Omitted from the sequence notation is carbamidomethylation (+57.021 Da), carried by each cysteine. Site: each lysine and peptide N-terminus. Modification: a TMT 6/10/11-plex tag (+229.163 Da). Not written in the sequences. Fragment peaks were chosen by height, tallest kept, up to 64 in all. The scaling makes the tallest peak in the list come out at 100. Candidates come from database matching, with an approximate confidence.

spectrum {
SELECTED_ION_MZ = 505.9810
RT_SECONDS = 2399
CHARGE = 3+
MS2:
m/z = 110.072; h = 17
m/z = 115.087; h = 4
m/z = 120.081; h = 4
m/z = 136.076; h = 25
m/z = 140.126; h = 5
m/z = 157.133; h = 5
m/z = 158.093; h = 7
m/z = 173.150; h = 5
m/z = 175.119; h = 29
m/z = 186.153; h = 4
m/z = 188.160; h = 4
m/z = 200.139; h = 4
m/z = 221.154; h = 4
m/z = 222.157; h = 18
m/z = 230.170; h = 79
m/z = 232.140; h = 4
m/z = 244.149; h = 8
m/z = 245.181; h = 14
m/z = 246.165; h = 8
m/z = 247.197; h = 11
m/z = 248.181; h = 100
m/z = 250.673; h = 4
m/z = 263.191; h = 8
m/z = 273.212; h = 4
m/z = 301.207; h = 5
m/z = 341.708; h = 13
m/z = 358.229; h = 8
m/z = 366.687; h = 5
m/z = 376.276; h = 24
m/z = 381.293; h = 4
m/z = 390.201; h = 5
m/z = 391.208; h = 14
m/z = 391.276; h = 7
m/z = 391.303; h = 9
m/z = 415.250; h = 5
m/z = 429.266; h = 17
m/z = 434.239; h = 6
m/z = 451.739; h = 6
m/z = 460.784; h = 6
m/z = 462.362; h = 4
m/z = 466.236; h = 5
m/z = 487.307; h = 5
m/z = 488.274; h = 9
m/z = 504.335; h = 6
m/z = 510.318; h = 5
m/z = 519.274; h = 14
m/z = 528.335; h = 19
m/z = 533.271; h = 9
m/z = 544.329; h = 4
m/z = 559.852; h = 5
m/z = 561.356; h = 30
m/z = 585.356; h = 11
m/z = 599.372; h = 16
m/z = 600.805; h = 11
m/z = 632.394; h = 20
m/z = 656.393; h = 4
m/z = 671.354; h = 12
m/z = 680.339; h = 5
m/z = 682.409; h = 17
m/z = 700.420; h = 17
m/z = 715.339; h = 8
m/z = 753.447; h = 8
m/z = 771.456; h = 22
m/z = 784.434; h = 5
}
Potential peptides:
  QAVATAIAGQK: 99%
Modifications: only the fixed ones
Chemical formula: C61[13C]8H120N16[15N]2O19
Calculated mass: 1514.9186 Da
Intensity explained: 37%
Cleavages seen: 10 of 10
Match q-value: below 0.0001
Protein match: Membrane-associated 30 kD protein-like (Synpcc7942_0794, Q31Q43)
Location: 45-55
Taxon: Synechococcus elongatus
Order not shown by the fragments: none
Matched peaks: 230.17 -> tag ion, 358.23 -> b1, 376.28 -> y1, 429.27 -> b2, 487.31 -> y2-NH3, 504.34 -> y2, 528.34 -> b3, 561.36 -> y3, 599.37 -> b4, 632.39 -> y4, 682.41 -> b5-H2O, 700.42 -> b5, 753.45 -> b6-H2O, 771.46 -> b6

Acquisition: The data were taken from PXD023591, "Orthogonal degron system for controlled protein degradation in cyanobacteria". Species sampled: Synechococcus elongatus PCC 7942 = FACHB-805. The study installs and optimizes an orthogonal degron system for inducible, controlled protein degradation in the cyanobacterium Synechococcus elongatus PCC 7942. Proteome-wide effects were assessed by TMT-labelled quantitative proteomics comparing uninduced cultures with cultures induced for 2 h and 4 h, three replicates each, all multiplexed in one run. Sample details: strain: PCC 7942; method: TMT labelling, nanoLC-MS/MS Q Exactive HF-X, HCD DDA; mixed conditions: uninduced, 2 h induced, 4 h induced degron system (3 replicates each). Enzyme used for proteolysis: trypsin.